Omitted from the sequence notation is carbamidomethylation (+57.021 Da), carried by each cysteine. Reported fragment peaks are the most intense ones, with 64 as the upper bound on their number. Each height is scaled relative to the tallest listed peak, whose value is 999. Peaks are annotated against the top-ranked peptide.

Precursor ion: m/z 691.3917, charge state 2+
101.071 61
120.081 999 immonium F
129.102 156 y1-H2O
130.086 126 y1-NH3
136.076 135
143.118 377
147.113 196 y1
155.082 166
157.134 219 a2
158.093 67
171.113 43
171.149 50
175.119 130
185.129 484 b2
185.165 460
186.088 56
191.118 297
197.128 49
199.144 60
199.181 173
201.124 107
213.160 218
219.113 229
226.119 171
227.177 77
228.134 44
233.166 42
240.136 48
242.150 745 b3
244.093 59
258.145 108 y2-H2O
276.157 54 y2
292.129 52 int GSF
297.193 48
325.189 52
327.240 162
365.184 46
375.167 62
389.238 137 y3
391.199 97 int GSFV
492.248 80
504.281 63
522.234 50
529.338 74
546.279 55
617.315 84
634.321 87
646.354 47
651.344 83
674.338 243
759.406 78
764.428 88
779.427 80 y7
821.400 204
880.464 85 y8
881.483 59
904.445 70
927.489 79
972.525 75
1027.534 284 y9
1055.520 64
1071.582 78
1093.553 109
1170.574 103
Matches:
1) IAGIFTGSFVIEK (confidence 99%)
Modified residues: none
Precursor error: +2.6 ppm
Matched intensity: 42%
Backbone bonds with an ion: 8 of 12
Protein match: Oligopeptide ABC transporter permease (TPE_2091, S5ZW66)
Residues: 242-254
Stretches of unproven order: I1-A2, G7-V10
Likely interfering peptide: VLDQYIFELSR (2+, m/z 691.87): y1 at 175.119 | b2 at 213.160 | y5 at 651.344 | y6 at 764.428 | y7 at 927.489 | y9 at 1170.574

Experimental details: Cell pellets lysed in SDS/DTT with heating and sonication, FASP digestion with trypsin, desalted; nanoLC on a 50 cm C18 column with a 90 min gradient; Q Exactive data-dependent top-10 HCD. Sample details: organism: Treponema pedis; material: cell pellet. Proteolytic enzyme: trypsin. Spectra from Q Exactive.